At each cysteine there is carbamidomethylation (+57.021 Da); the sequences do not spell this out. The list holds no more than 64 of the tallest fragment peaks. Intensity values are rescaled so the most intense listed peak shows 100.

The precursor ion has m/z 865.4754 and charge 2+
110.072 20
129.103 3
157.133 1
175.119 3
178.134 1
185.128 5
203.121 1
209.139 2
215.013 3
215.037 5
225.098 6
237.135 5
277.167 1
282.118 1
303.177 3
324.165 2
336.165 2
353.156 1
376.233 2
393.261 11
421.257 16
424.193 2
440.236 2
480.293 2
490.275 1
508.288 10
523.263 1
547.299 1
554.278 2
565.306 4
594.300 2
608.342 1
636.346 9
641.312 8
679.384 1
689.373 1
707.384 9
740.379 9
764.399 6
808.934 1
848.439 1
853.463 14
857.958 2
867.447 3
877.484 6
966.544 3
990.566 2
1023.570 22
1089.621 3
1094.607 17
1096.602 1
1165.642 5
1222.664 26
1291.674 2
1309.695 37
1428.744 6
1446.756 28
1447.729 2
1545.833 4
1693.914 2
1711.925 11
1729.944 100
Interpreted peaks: 110.072 (imm(H)), 157.133 (a2), 175.119 (y1), 185.128 (b2), 209.139 (internal VH-28), 225.098 (internal HS), 237.135 (internal VH), 282.118 (internal HSG), 303.177 (y3), 324.165 (internal VHS), 353.156 (internal HSGA), 393.261 (a4), 421.257 (b4), 440.236 (y4), 480.293 (a5), 490.275 (b5-18), 508.288 (b5), 547.299 (b6-18), 554.278 (y5), 565.306 (b6), 636.346 (b7), 641.312 (y6), 679.384 (a8), 689.373 (b8-18), 707.384 (b8), 740.379 (y7), 764.399 (b9), 808.934 (y17^2), 853.463 (y8), 877.484 (b10), 966.544 (y9), 990.566 (b11), 1023.570 (y10), 1094.607 (y11), 1165.642 (y12), 1222.664 (y13), 1291.674 (y14-18), 1309.695 (y14), 1428.744 (y15-18), 1446.756 (y15), 1545.833 (y16), 1729.944 (parent)
Interpretation: LAVHSGAAGIIVSNHGAR (0.99)
Elemental formula: C74H124N26O22 | Monoisotopic mass: 1728.9383 Da | Error: -1.2 ppm | Intensity explained: 90% | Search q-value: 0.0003 | Protein: (S)-2-hydroxy-acid oxidase (LOC100842068, I1GMI4) | Protein positions: 241-258

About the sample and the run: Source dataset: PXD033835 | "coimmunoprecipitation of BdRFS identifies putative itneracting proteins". Organism of origin: Brachypodium distachyon. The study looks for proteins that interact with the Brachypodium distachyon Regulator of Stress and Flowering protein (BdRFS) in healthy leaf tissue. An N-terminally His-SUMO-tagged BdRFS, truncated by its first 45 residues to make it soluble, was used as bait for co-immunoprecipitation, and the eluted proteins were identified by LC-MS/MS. Recorded for this sample: material: leaf; health: healthy; extract: co-immunoprecipitation eluate, in-gel trypsin digest. For digestion, trypsin was used. Note that the instrument was Q Exactive HF. Peaks come from MaxQuant's processed lists, in which most multiply charged fragments are given as 1+.